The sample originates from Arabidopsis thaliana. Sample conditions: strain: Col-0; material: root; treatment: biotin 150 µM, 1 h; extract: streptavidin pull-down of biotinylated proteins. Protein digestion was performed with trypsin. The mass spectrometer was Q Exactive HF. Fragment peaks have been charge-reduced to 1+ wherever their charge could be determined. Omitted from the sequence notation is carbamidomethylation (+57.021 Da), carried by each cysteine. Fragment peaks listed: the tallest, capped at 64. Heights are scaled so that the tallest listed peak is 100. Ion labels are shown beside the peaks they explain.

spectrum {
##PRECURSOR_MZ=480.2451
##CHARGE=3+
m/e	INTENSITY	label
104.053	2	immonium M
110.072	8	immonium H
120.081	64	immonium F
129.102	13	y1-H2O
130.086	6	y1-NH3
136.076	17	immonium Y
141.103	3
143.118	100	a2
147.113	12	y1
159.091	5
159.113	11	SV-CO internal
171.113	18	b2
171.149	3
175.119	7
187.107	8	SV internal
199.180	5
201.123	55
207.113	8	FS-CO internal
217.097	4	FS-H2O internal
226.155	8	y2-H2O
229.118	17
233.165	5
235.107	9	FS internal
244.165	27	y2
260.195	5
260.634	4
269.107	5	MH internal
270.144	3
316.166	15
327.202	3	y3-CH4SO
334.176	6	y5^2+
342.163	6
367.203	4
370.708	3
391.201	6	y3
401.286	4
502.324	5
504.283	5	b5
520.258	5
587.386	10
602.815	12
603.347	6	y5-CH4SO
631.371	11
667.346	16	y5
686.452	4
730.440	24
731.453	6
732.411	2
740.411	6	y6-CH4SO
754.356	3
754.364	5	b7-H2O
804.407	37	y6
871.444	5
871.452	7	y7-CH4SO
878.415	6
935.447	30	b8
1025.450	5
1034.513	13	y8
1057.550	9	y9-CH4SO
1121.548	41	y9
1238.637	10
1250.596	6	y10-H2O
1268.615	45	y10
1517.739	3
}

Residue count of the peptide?
Residues: 12.

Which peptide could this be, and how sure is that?
1. GLFSVMHYLM[+15.9949]PK, probability 99%

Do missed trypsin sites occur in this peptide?
It has none.

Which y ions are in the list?
y1, y2, y3, y5, y6, y8, y9 and y10.